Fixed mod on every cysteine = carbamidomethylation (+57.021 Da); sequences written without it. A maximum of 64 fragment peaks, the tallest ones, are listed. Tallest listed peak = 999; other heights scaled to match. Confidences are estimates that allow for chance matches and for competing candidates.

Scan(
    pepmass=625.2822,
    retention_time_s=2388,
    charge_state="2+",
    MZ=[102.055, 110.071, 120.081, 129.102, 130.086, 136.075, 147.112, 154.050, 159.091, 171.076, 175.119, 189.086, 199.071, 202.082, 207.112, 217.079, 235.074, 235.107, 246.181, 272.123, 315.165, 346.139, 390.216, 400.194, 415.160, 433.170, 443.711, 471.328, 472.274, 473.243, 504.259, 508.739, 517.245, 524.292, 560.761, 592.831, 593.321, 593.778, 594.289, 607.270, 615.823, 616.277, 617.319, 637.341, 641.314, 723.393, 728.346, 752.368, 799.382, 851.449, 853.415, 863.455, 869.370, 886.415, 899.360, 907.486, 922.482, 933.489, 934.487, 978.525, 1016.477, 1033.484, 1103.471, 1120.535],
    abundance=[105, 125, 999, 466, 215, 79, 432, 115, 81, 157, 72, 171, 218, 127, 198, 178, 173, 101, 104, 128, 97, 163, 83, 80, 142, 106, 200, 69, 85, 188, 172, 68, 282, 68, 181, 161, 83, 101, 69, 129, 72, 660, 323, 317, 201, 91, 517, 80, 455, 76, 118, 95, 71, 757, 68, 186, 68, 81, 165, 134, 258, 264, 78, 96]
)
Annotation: 102.055: a1, 110.071: imm H, 120.081: imm F, 129.102: y1-H2O, 130.086: y1-NH3, 147.112: y1, 159.091: imm W, 189.086: a2, 199.071: b2-H2O, 207.112: internal SF-CO, 217.079: b2, 235.107: internal SF, 346.139: b3-H2O, 390.216: y3, 400.194: y7(2+), 433.170: b4-H2O, 443.711: y8(2+), 504.259: y4, 517.245: y9(2+), 560.761: y10(2+), 616.277: precursor-H2O(2+), 641.314: y5, 728.346: y6, 799.382: y7, 886.415: y8, 899.360: b9-H2O, 1033.484: y9
Sequence: ESFSASHNGWK (confidence 99%)
Modifications: none
Chemical formula: C55H76N16O18
Monoisotopic mass: 1248.5523 Da
Explained intensity: 62%
Backbone bonds with an ion: 9 of 10
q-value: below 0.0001
Measured neutral mass: 1248.550 Da
Residues the ladder does not order: G9-W10
Probable second peptide in the scan: SM[Oxidation]YTDPDHLR (2+, m/z 625.78): 175.119: y1, 235.074: b2, 637.341: y5, 752.368: y6, 853.415: y7, 1016.477: y8

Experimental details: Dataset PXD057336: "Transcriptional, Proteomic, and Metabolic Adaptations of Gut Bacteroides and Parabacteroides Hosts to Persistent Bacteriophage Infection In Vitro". The protein sample was treated with trypsin for digestion. Peptides were fragmented with HCD and the spectra were recorded on Orbitrap Exploris 480.